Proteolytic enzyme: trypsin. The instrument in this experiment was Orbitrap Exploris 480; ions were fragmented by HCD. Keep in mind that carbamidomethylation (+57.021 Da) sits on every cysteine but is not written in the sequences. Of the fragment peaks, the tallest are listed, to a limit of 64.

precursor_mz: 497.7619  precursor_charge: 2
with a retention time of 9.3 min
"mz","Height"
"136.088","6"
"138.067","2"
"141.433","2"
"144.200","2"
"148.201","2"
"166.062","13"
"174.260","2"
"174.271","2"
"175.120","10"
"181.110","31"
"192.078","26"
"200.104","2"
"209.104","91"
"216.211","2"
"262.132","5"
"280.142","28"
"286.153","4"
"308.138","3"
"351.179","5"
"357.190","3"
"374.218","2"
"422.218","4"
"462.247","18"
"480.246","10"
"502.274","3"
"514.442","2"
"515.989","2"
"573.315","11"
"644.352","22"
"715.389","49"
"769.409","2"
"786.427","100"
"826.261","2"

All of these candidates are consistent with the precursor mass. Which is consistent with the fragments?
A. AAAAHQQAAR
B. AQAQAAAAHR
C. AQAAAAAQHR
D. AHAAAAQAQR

(D)
Counting the matched b and y ions gives 4 for A, 3 for B, 3 for C and 12 for D.

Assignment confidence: 99%
Annotated peaks: y8+ = 786.427 | b2+ = 209.104 | y7+ = 715.389 | a2+ = 181.110 | b3+ = 280.142 | y6+ = 644.352 | y9++ = 462.247 | y5+ = 573.315 | y1+ = 175.120 | b3-H2O+ = 262.132 | b4+ = 351.179 | y2-NH3+ = 286.153 | b5+ = 422.218 | y4+ = 502.274 | y3-NH3+ = 357.190 | y3+ = 374.218 | int AQ = 200.104